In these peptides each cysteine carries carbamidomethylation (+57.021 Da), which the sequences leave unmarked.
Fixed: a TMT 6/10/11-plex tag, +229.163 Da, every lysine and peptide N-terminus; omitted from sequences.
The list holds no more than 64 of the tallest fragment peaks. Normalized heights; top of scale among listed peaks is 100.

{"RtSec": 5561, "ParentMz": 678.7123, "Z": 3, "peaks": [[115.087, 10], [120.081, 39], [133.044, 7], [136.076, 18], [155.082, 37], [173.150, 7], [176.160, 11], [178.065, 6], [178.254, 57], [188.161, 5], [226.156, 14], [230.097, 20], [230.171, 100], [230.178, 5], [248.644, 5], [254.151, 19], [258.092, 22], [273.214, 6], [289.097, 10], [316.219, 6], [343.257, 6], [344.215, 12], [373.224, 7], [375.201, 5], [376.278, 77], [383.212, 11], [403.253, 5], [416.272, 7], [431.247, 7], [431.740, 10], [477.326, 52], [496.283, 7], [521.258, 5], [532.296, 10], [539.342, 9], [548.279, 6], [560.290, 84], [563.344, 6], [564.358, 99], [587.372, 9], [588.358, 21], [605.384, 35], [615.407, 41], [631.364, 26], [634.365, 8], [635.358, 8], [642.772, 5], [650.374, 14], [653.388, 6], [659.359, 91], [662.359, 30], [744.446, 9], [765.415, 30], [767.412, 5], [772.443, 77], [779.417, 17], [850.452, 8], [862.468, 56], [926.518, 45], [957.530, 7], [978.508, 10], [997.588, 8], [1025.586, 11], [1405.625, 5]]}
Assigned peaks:
ion	m/z
y1	376.278
y2	477.326
y3	605.384
y4	765.415
y4(2+)	383.212
y5	862.468
y5(2+)	431.740
b1	344.215
b2	431.247
b3	560.290
b4	659.359
b5	772.443
b7	926.518
b8	1025.586
y3-H2O	587.372
y3-NH3	588.358
a1	316.219
a2	403.253
a3	532.296
a4	631.364
a5	744.446
a8	997.588
internal PG	155.082
internal PC-CO	230.097
internal PGV	254.151
internal PC	258.092
internal CQ	289.097
Imm-F	120.081
Imm-C(cam)	133.044
whole tag	230.171
Likeliest peptide: NSEVLPGVFPCQTK (secure, 99%)
Modifications: only the fixed ones
Chemical formula: C85[13C]8H150N20[15N]2O26S
Error: +6.3 ppm
Cleavages seen: 12 of 13
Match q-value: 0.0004

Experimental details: Species sampled: Desulfitobacterium hafniense DCB-2. Recorded for this sample: strain: DCB-2; material: cells; extract: OFF-Gel peptide fraction; fraction: 07. Digestion: trypsin. Note that the data were acquired on Orbitrap Fusion Lumos with HCD fragmentation.